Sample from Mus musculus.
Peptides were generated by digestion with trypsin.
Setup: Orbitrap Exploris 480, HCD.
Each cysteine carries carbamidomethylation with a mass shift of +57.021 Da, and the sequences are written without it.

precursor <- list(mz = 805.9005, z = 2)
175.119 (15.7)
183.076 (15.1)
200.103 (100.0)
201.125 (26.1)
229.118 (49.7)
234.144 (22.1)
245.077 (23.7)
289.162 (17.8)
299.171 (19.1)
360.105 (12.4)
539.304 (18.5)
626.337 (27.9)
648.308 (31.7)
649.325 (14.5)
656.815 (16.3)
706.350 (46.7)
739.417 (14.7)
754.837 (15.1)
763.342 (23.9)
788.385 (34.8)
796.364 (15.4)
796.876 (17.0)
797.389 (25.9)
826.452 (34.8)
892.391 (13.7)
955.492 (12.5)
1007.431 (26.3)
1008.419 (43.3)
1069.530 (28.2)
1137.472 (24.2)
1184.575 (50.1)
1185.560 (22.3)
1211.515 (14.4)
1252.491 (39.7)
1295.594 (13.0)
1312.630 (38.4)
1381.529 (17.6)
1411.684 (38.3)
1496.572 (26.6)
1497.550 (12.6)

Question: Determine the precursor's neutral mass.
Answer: First m/z − 1.00728, then × 2: 1609.786 Da.

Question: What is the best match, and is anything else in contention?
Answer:
1. AQVQDNESLSHLNR (0.99)

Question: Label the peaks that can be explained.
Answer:
| m/z | ion |
|---|---|
| 200.103 | b2 |
| 1184.575 | y10 |
| 706.350 | y12^2+ |
| 1312.630 | y11 |
| 1411.684 | y12 |
| 826.452 | y7 |
| 648.308 | y11-NH3^2+ |
| 1069.530 | y9 |
| 626.337 | y5 |
| 201.125 | int. SL |
| 797.389 | precursor-NH3^2+ |
| 299.171 | b3 |
| 539.304 | y4 |
| 289.162 | y2 |
| 656.815 | y11^2+ |
| 175.119 | y1 |
| 183.076 | b2-NH3 |
| 739.417 | y6 |
| 1295.594 | y11-NH3 |
| 955.492 | y8 |

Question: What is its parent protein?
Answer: Golgin subfamily A member 2 (Golga2, Q921M4), residues 485 to 498.